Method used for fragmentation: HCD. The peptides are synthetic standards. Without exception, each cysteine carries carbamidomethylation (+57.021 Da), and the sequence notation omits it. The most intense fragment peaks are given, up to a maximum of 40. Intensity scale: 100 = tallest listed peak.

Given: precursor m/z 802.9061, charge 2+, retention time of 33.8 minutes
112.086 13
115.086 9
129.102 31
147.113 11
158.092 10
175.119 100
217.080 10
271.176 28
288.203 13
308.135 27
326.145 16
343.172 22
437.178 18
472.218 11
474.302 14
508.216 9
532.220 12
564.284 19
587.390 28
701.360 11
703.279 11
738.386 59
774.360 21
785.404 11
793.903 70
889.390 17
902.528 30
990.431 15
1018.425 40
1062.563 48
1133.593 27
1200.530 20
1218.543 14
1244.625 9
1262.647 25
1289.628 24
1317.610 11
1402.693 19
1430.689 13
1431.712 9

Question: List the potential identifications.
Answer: EGREACVSELSVLR, 99%

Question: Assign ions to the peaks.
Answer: 175.119 y1 | 288.203 y2 | 474.302 y4 | 587.390 y5 | 902.528 y8 | 1062.563 y9 | 1133.593 y10 | 1262.647 y11 | 738.386 y13++ | 343.172 b3 | 472.218 b4 | 703.279 b6 | 889.390 b8 | 1018.425 b9 | 1218.543 b11 | 1317.610 b12 | 1430.689 b13 | 158.092 y1-NH3 | 271.176 y2-NH3 | 1244.625 y11-H2O | 701.360 y12-NH3++ | 326.145 b3-NH3 | 1200.530 b11-H2O | 990.431 a9 | 1402.693 a13 | 793.903 prec-H2O++ | 217.080 internal SE | 112.086 Imm-R-NH3

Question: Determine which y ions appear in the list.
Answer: y1, y2, y4, y5, y8, y9, y10, y11 and y13.

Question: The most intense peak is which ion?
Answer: m/z 175.119 is identified as y1, representing the last residue (R), charge 1+.

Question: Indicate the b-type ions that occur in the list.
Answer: b3, b4, b6, b8, b9, b11, b12 and b13.